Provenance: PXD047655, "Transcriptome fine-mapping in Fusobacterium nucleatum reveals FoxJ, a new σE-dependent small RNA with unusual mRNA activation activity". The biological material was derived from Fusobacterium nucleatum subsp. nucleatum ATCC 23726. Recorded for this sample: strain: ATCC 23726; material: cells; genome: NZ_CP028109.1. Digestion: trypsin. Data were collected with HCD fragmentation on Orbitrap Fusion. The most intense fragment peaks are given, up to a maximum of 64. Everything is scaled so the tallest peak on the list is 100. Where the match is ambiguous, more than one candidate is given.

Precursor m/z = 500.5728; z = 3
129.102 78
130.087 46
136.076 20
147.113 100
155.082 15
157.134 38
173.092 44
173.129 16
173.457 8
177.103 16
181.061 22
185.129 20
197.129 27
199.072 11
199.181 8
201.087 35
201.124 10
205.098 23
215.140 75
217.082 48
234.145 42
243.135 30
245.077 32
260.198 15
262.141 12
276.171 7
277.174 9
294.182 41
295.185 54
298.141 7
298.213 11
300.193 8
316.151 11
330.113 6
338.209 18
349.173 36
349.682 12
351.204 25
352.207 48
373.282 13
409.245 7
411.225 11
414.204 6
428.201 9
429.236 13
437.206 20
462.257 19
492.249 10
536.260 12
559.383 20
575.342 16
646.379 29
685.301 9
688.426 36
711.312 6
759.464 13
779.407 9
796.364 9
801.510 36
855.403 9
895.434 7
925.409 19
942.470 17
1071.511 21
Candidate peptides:
1. DEAIEYFRDVDK 0.99
PTMs: none
Formula: C66H98N16O24
Calculated monoisotopic mass: 1498.6940 Da
Precursor error: +1.7 ppm
Explained intensity: 27%
Backbone bonds with an ion: 6 of 11
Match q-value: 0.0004
Protein match: Threonine--tRNA ligase (thrS, Q8RFS6)
Observed mass: 1498.697 Da
Order not shown by the fragments: D1-E2, A3-I4, F7-V10
Peak annotations: [(129.102, "y1-H2O+"), (130.087, "y1-NH3+"), (136.076, "imm. Y"), (147.113, "y1+"), (217.082, "a2+"), (245.077, "b2+"), (262.141, "y2+"), (536.260, "y8++"), (779.407, "y6+"), (942.470, "y7+"), (1071.511, "y8+")]
Probably co-isolated: AEIESVLLK (2+), giving b2+ 201.087, y2+ 260.198, y3+ 373.282, y5+ 559.383, y6+ 688.426, y7+ 801.510